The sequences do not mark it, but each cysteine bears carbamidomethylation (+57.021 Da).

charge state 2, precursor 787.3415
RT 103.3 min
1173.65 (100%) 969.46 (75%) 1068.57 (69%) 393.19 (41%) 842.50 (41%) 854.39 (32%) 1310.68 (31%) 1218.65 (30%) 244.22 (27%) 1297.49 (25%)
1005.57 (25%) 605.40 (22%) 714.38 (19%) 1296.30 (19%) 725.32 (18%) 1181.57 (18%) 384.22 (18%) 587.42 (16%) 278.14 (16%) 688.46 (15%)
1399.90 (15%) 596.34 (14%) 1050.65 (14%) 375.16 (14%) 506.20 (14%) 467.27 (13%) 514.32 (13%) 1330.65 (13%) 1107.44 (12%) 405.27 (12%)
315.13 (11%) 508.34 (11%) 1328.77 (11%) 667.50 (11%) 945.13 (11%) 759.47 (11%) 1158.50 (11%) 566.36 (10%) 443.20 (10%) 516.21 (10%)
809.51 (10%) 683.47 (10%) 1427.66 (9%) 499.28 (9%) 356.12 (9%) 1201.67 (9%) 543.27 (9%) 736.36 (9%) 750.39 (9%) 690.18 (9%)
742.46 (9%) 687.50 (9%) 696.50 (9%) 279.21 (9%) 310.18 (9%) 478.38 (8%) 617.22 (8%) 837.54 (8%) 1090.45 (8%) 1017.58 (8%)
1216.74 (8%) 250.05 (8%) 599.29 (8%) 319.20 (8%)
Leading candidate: NYDIVDEEEYER
Conf.: confident, 99%
Not ruled out: n/a
Molecular formula: C67H96N16O28
Error: +6.6 ppm
Explained intensity: 35%
Bond coverage: 8 of 11
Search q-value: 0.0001
Fragment annotation: 250.05 a2; 278.14 b2; 375.16 b3-H2O; 393.19 b3; 467.27 y3; 506.20 b4; 587.42 b5-H2O; 596.34 y4; 605.40 b5; 725.32 y5; 854.39 y6; 969.46 y7; 1068.57 y8; 1090.45 b9-NH3; 1107.44 b9; 1181.57 y9

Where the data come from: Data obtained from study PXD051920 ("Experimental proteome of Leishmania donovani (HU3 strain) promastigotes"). Taxonomy: Leishmania donovani. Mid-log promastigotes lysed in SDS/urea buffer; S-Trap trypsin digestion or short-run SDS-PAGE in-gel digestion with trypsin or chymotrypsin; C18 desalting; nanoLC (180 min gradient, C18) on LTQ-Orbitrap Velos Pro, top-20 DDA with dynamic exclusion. The sample: strain: HU3; material: promastigote cells; time: mid-logarithmic growth phase; medium: RPMI with 10% fetal bovine serum and hemin. Enzymatic digestion was performed using trypsin. Instrument | LTQ Orbitrap Velos. Fragment tolerance: 0.5 m/z.